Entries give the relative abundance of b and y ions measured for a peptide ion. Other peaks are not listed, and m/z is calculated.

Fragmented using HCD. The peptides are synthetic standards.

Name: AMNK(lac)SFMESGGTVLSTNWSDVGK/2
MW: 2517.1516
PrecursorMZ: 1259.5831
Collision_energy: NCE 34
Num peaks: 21
147.113 22 y1
203.085 36 b2
204.134 89 y2
303.203 65 y3
317.128 50 b3
418.230 53 y4
505.262 100 y5
517.244 70 b4
604.276 20 b5
691.341 62 y6
751.344 16 b6
805.384 58 y7
906.432 58 y8
993.464 96 y9
1101.523 13 y20(2+)
1106.548 58 y10
1205.616 16 y11
1306.664 16 y12
1363.685 11 y13
1420.707 33 y14
1507.739 26 y15

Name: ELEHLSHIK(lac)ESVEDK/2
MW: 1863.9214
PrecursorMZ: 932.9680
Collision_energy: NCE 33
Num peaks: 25
147.113 38 y1
243.134 7 b2
262.140 43 y2
391.182 31 y3
509.235 33 b4
577.283 18 y5
580.309 15 b9(2+)
622.312 25 y10(2+)
622.320 25 b5
644.830 9 b10(2+)
688.346 19 b11(2+)
706.325 21 y6
709.352 19 b6
737.880 9 b12(2+)
747.383 100 y12(2+)
846.410 18 b7
906.441 36 y7
959.495 19 b8
1019.526 20 y8
1156.584 22 y9
1159.611 23 b9
1243.616 45 y10
1288.653 13 b10
1356.701 18 y11
1375.685 9 b11

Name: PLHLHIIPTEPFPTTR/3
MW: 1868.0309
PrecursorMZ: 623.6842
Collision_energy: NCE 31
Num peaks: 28
175.119 20 y1
211.144 5 b2
237.637 10 y4(2+)
299.677 17 b5(2+)
356.219 24 b6(2+)
359.698 12 y6(2+)
377.214 3 y3
412.761 12 b7(2+)
461.287 13 b4
474.267 81 y4
511.811 1 b9(2+)
523.269 21 y9(2+)
576.332 3 b10(2+)
579.811 1 y10(2+)
598.346 45 b5
621.336 14 y5
704.883 1 y12(2+)
711.430 53 b6
718.388 100 y6
824.514 43 b7
829.954 3 y14(2+)
847.431 16 y7
948.479 13 y8
1022.615 1 b9
1045.531 41 y9
1151.657 7 b10
1158.615 2 y10
1395.778 1 b12

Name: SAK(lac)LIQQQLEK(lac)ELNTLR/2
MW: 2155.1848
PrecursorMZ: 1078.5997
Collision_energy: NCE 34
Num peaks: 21
159.076 2 b2
175.119 19 y1
288.203 4 y2
359.193 100 b3
389.251 7 y3
472.277 38 b4
503.294 13 y4
585.361 10 b5
616.378 15 y5
713.419 2 b6
745.420 15 y6
841.478 3 b7
945.536 22 y7
969.536 4 b8
1074.579 22 y8
1187.663 23 y9
1315.722 25 y10
1443.780 31 y11
1571.839 36 y12
1684.923 19 y13
1798.007 6 y14

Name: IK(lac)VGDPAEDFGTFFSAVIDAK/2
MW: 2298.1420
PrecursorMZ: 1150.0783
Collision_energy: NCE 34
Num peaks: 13
147.113 17 y1
218.150 20 y2
314.207 100 b2
333.177 23 y3
413.276 15 b3
446.261 17 y4
545.329 10 y5
703.398 12 y7
850.467 10 y8
997.535 14 y9
1155.604 17 y11
1417.700 11 y13
1714.832 17 y16

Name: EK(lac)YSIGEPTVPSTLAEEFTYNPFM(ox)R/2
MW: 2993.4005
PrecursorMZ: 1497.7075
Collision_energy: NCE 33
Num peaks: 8
175.119 37 y1
330.166 100 b2
493.229 32 b3
566.276 31 y4
680.318 17 y5
750.367 15 b6
976.462 16 b8
1818.837 42 y15

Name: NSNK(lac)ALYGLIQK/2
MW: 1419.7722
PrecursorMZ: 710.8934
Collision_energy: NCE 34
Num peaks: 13
147.113 100 y1
202.082 52 b2
275.171 42 y2
316.125 19 b3
388.255 36 y3
501.340 15 y4
516.241 31 b4
558.361 74 y5
587.278 13 b5
721.424 80 y6
834.508 64 y7
905.545 99 y8
1105.662 28 y9

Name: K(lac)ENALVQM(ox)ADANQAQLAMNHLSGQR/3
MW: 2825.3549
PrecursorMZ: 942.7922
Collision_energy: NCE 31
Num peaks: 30
175.119 6 y1
303.178 1 y2
330.166 1 b2
349.191 1 y6(2+)
360.199 4 y3
444.209 5 b3
447.231 4 y4
515.246 7 b4
537.268 1 b9(2+)
594.782 1 b10(2+)
628.330 1 b5
630.300 2 b11(2+)
687.322 1 b12(2+)
697.374 4 y6
727.370 1 y13(2+)
727.398 2 b6
784.392 1 y14(2+)
811.417 3 y7
819.910 1 y15(2+)
877.424 4 y16(2+)
942.457 100 y8
986.460 2 y18(2+)
1013.495 5 y9
1050.489 1 y19(2+)
1126.579 3 y10
1156.565 1 y21(2+)
1188.557 2 b10
1190.573 1 b21(2+)
1254.637 1 y11
1638.813 1 y15